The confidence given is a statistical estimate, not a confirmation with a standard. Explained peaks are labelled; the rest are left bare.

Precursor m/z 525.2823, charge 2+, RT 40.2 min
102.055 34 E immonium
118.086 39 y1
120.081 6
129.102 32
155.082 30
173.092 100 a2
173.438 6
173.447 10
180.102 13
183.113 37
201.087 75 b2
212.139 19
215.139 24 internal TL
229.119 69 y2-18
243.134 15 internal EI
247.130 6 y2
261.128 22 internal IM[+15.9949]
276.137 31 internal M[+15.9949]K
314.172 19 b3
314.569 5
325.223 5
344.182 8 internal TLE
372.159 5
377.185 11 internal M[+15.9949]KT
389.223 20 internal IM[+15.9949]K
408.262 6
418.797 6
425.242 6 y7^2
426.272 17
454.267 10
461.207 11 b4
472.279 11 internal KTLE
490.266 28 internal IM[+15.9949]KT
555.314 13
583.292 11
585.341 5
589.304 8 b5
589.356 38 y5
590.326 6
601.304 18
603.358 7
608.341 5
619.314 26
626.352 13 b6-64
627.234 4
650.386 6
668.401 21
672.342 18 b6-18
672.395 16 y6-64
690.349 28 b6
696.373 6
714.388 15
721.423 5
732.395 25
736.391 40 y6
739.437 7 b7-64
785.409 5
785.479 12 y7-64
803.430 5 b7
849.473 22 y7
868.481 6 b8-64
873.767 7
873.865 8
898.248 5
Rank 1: AEIM[+15.9949]KTLEV
P(correct): 0.99
Not ruled out: n/a
Mods: oxidation on M4
Calculated mass: 1048.5474 Da
Error: +2.5 ppm
Cleavages seen: 7 of 8
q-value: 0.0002
Protein: RNA-binding protein 26 (RBM26, Q5T8P6)
Position in protein: 771-779
Taxon: Homo sapiens
Observed mass: 1048.550 Da
Stretches of unproven order: A1-E2

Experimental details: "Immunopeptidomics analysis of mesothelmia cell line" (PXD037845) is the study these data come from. Derived from Homo sapiens. There was no protease digestion in this experiment. Mass spectrometer used: Orbitrap Fusion.